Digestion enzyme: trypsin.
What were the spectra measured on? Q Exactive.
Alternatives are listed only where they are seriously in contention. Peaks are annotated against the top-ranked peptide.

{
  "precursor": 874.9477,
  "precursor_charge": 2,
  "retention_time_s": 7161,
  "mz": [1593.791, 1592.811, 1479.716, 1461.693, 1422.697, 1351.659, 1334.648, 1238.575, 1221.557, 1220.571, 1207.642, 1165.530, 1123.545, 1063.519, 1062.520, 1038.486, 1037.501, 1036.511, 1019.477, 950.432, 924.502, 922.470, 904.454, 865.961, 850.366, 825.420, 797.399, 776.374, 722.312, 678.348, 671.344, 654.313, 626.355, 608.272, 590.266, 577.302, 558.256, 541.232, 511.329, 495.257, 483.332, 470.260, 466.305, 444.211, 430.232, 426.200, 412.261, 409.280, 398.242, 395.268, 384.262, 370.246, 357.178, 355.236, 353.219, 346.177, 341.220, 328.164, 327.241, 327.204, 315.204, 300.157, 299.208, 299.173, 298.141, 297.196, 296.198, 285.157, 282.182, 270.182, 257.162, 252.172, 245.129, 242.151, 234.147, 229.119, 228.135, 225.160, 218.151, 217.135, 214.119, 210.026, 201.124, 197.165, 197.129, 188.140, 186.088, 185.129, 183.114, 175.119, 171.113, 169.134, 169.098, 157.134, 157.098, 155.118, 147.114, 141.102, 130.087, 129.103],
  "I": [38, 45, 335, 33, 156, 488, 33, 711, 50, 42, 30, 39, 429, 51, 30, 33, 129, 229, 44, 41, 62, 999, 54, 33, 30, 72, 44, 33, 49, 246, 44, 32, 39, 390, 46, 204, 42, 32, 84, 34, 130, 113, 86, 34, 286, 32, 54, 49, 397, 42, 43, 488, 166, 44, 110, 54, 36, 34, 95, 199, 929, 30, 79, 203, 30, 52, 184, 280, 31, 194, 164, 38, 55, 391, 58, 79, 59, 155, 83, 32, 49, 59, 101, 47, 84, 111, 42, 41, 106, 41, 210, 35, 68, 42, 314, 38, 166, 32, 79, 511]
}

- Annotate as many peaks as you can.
  129.103 is a2; 130.087 is y1-NH3; 141.102 is internal-PA-CO; 147.114 is y1; 157.098 is b2; 157.134 is internal-AL-CO; 169.098 is internal-PA; 171.113 is internal-LG; 185.129 is internal-AL; 201.124 is y2-NH3; 217.135 is internal-PF-CO; 218.151 is y2; 229.119 is internal-LD; 242.151 is internal-LGA; 245.129 is internal-PF; 252.172 is b3-H2O; 270.182 is b3; 297.196 is y3-H2O; 299.208 is a4; 300.157 is internal-ALD; 315.204 is y3; 327.204 is b4; 328.164 is internal-PFT-H2O; 341.220 is internal-VLGA; 346.177 is internal-PFT; 355.236 is internal-LGAL; 357.178 is internal-GALD; 370.246 is a5; 398.242 is b5; 430.232 is y4; 483.332 is a6; 511.329 is b6; 577.302 is y5; 608.272 is internal-PFTFD; 626.355 is b7; 678.348 is y6; 825.420 is y7; 904.454 is y8-H2O; 922.470 is y8; 1036.511 is y9; 1123.545 is y10; 1220.571 is y11-H2O; 1221.557 is y11-NH3; 1238.575 is y11; 1351.659 is y12; 1422.697 is y13; 1479.716 is y14; 1592.811 is y15

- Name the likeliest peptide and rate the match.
  GVLGALDSNPFTFDPAK
Match confidence: almost certain

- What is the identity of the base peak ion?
  What appears at m/z 922.470 is y8, namely the last 8 residues (PFTFDPAK), charge 1+.

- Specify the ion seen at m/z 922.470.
  The ion y8 accounts for m/z 922.470: the last 8 residues (PFTFDPAK), charge 1+.

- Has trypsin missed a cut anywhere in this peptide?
  No.

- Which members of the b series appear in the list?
  b2, b3, b4, b5, b6 and b7.